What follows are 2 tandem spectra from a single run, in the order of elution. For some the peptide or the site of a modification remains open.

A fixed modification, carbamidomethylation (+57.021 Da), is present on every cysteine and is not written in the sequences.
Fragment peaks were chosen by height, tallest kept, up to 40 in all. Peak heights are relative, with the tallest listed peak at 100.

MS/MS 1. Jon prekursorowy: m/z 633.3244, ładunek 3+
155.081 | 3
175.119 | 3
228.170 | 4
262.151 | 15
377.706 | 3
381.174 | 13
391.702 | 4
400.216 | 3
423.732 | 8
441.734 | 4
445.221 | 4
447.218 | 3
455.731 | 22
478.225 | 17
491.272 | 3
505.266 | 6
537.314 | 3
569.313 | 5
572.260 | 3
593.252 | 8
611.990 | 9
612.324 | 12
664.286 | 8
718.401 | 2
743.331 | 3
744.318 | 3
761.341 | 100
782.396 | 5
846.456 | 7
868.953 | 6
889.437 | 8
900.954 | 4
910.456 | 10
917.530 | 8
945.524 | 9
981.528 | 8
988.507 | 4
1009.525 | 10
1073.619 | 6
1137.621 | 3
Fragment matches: b2+ at 155.081 | y1+ at 175.119 | int VK at 228.170 | y2+ at 262.151 | y7++ at 381.174 | b7++ at 391.702 | y8++ at 445.221 | b8-NH3++ at 447.218 | b8++ at 455.731 | y4+ at 478.225 | b9++ at 505.266 | b10++ at 569.313 | b5+ at 572.260 | y5+ at 593.252 | precursor-CH4SO+++ at 611.990 | precursor-CH4SO+++ 13C at 612.324 | y6+ at 664.286 | b7-CH4SO+ at 718.401 | y7-H2O+ at 743.331 | y7-NH3+ at 744.318 | y7+ at 761.341 | b7+ at 782.396 | b8-CH4SO+ at 846.456 | y16-CH4SO++ at 868.953 | y8+ at 889.437 | y16++ at 900.954 | b8+ at 910.456 | b9-CH4SO+ at 945.524 | a9+ at 981.528 | y9+ at 988.507 | b9+ at 1009.525 | b10-CH4SO+ at 1073.619 | b10+ at 1137.621
Likeliest peptide: PGM[+15.9949]NRPIQVKPADSESR (prob. 99%)

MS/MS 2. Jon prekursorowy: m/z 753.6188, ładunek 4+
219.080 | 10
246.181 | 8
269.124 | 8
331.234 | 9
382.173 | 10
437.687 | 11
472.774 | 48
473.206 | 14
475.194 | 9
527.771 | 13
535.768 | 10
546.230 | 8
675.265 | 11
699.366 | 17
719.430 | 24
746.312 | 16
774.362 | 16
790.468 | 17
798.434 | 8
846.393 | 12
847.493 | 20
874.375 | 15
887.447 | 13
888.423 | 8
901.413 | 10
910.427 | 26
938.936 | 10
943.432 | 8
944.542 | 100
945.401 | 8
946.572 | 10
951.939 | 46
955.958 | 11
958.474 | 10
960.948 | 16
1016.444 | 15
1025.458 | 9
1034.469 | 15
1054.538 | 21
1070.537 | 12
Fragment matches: y2+ at 246.181 | b8++ at 437.687 | y10++ at 472.774 | b9++ at 473.206 | b4+ at 475.194 | b5+ at 546.230 | b6+ at 675.265 | y7+ at 719.430 | b7+ at 746.312 | b15++ at 774.362 | y8+ at 790.468 | b17++ at 846.393 | y9+ at 847.493 | b8+ at 874.375 | b18-H2O++ at 901.413 | b18++ at 910.427 | y10+ at 944.542 | b9+ at 945.401 | b19-H2O++ at 951.939 | b19++ at 960.948 | b10+ at 1016.444 | b20-H2O++ at 1025.458 | b20++ at 1034.469
Likeliest peptide: YSSHAEAQAAIN[-17.0265]ALHGSQTM[+15.9949]PGASSSLVVK (prob. 65%)

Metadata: Sampled organism(s): Homo sapiens. The study maps protein-protein interactions of 100 high-confidence autism risk genes and of patient-derived missense variants by affinity purification-mass spectrometry in HEK293T cells, with follow-up in Xenopus and human forebrain organoids. Protein abundance was also measured after knockdown in neural progenitor cells. Experimental condition: method: Orbitrap Fusion Lumos, label-free. The digesting enzyme was trypsin. Frag. method: HCD.